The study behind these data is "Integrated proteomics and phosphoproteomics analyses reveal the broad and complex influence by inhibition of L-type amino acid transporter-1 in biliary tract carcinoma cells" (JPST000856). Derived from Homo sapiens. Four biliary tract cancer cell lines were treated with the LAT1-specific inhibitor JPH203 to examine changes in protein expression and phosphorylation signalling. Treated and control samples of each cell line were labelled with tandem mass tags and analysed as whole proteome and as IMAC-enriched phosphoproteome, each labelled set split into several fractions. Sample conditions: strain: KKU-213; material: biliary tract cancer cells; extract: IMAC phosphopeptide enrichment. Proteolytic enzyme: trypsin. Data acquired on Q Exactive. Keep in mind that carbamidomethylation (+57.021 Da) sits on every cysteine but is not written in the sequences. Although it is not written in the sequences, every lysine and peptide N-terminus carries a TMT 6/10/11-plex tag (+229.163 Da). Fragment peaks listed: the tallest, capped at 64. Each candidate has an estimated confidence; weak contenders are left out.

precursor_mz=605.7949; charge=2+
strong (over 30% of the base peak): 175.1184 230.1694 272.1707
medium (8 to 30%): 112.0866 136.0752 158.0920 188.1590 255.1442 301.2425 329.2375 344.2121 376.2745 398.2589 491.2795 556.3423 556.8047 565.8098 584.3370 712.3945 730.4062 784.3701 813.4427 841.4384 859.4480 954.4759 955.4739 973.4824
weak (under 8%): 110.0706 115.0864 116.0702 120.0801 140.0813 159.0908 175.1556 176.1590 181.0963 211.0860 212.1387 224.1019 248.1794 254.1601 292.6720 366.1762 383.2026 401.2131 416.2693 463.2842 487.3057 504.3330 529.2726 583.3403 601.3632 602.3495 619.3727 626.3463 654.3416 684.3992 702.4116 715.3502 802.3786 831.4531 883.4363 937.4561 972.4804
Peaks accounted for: 112.0866 = Imm-R-NH3, 158.0920 = y(1)-NH3, 159.0908 = Imm-W, 175.1184 = y(1), 230.1694 = cleaved tag, 254.1601 = y(2)-H2O, 255.1442 = y(2)-NH3, 272.1707 = y(2), 301.2425 = a(1), 329.2375 = b(1), 383.2026 = y(3)-H2O, 398.2589 = b(2)-H3PO4, 401.2131 = y(3), 529.2726 = y(4), 556.8047 = prec-H3PO4++, 584.3370 = b(3)-H3PO4, 712.3945 = b(4)-H3PO4, 715.3502 = y(5), 784.3701 = y(6)-H3PO4, 841.4384 = b(5)-H3PO4
Top hit: VS[+79.9663]WQEPR, probability 99%
Mods: phosphorylation on S2
Precursor error: +0.5 ppm
Intensity explained: 55%
Backbone bonds with an ion: 6 of 6
Species: Homo sapiens
Measured neutral mass: 1209.575 Da
Residues whose order the peaks leave open: none